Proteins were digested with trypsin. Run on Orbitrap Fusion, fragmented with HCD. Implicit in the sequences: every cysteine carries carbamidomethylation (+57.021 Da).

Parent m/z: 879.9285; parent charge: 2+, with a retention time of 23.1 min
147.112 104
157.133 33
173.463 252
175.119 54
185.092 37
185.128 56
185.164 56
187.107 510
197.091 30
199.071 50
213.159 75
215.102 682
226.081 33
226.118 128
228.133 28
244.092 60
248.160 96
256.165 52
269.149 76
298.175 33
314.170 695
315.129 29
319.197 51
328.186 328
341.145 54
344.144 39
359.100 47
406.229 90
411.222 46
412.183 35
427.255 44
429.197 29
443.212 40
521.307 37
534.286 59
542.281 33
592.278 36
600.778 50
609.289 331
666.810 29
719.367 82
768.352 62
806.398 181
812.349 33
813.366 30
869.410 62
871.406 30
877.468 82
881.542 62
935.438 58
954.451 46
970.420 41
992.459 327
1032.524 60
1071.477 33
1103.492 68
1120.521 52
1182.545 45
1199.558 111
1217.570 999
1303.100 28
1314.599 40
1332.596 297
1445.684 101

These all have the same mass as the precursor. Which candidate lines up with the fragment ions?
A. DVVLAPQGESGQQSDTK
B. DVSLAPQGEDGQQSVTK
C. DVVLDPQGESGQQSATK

Option C: DVVLDPQGESGQQSATK. Matched b and y ion counts: 8 for A, 3 for B and 19 for C.

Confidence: 99%
Fragment assignments: 147.112 (y1) | 248.160 (y2) | 319.197 (y3) | 406.229 (y4) | 534.286 (y5) | 719.367 (y7) | 806.398 (y8) | 935.438 (y9) | 992.459 (y10) | 1120.521 (y11) | 1217.570 (y12) | 609.289 (y12^2+) | 1332.596 (y13) | 666.810 (y13^2+) | 1445.684 (y14) | 215.102 (b2) | 314.170 (b3) | 427.255 (b4) | 542.281 (b5) | 1103.492 (y11-NH3) | 1199.558 (y12-H2O) | 600.778 (y12-NH3^2+) | 1314.599 (y13-H2O) | 197.091 (b2-H2O) | 187.107 (a2) | 871.406 (precursor-NH3^2+) | 185.164 (int VL-CO) | 213.159 (int VL) | 226.118 (int PQ) | 315.129 (int QGE) | 328.186 (int VLD) | 341.145 (int DPQ) | 412.183 (int PQGE)